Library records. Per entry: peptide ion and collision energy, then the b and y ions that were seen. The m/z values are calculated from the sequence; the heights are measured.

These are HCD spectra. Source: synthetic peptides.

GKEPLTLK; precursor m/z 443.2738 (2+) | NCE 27
147.113 140 y(1)
186.124 569 b(2)
260.197 80 y(2)
315.166 350 b(3)
361.245 120 y(3)
414.763 90 y(7)²⁺
474.329 40 y(4)
525.303 20 b(5)
571.381 999 y(5)
626.351 40 b(6)
700.424 719 y(6)
739.435 50 b(7)

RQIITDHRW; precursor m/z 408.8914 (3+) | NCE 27
249.632 180 y(3)²⁺
256.171 20 b(4)²⁺
285.167 270 b(2)
306.695 80 b(5)²⁺
307.146 70 y(4)²⁺
357.670 140 y(5)²⁺
361.198 80 y(2)
398.251 999 b(3)
414.212 30 y(6)²⁺
432.738 10 b(7)²⁺
498.257 589 y(3)
510.789 40 b(8)²⁺
511.335 230 b(4)
612.383 30 b(5)
613.284 230 y(4)
714.332 490 y(5)
727.410 100 b(6)
827.416 40 y(6)

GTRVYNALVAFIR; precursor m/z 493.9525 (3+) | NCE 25
175.119 30 y(1)
288.203 30 y(2)
303.192 80 y(5)²⁺
346.180 30 b(6)²⁺
359.734 20 y(6)²⁺
381.698 210 b(7)²⁺
435.271 250 y(3)
438.240 90 b(8)²⁺
487.775 30 b(9)²⁺
506.309 769 y(4)
577.309 30 b(5)
605.377 999 y(5)
691.352 80 b(6)
718.461 130 y(6)
762.389 609 b(7)
789.498 30 y(7)
875.473 370 b(8)
974.542 20 b(9)

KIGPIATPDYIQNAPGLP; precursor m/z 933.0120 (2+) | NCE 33
116.071 240 y(1)
229.155 240 y(2)
242.186 25 b(2)
286.176 38 y(3)
299.208 25 b(3)
383.229 999 y(4)
454.266 76 y(5)
509.345 114 b(5)
528.790 139 b(10)²⁺
580.382 266 b(6)
585.332 89 b(11)²⁺
649.361 101 b(12)²⁺
681.429 430 b(7)
706.383 101 b(13)²⁺
741.901 417 b(14)²⁺
893.509 202 b(9)
1056.572 443 b(10)
1169.656 405 b(11)
1297.715 101 b(12)
1411.758 51 b(13)
1482.795 139 b(14)